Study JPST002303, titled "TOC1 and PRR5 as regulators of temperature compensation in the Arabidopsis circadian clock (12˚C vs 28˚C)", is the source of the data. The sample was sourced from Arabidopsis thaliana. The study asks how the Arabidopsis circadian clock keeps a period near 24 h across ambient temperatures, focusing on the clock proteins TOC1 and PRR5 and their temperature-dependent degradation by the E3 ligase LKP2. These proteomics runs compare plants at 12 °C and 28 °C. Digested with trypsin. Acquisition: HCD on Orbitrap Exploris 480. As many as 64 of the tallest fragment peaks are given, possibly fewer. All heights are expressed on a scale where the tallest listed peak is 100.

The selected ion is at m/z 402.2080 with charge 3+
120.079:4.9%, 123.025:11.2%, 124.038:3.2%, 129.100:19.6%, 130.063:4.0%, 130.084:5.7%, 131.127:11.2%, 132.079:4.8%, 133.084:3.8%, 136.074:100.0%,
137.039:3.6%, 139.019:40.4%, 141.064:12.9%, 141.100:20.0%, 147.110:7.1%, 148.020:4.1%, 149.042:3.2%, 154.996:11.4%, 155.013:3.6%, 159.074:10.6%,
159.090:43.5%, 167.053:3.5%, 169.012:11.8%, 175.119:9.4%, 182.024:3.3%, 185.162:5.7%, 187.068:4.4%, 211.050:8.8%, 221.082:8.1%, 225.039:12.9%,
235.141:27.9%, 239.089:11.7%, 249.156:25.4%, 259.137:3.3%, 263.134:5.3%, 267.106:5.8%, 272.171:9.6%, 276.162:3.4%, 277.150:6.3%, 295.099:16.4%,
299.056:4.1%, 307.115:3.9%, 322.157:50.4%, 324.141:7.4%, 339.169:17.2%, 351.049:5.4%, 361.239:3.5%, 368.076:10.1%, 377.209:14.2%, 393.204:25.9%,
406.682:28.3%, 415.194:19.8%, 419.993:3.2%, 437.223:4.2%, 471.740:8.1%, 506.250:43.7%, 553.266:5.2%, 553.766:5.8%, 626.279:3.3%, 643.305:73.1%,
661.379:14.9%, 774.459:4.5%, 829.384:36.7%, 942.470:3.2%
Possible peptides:
  VYLWHETTR - very strong, 99%
Modifications: none | Precursor error: -1.2 ppm | Explained intensity: 59% | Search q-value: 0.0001 | Protein match: Photosystem I iron-sulfur center (psaC, P62090) | Organism: Arabidopsis thaliana
Peak identities: immonium Y 136.074, immonium W 159.090, y1 175.119, a2 235.141, internal-YL-CO 249.156, y2-NH3 259.137, b2 263.134, internal-HE 267.106, y2 276.162, internal-YL 277.150, y5++ 322.157, internal-WH 324.141, y3 377.209, y6-NH3++ 406.682, y6++ 415.194, internal-LWH 437.223, y7++ 471.740, y4 506.250, y8++ 553.266, y8++ 13C 553.766, y5-NH3 626.279, y5 643.305, y6 829.384, y7 942.470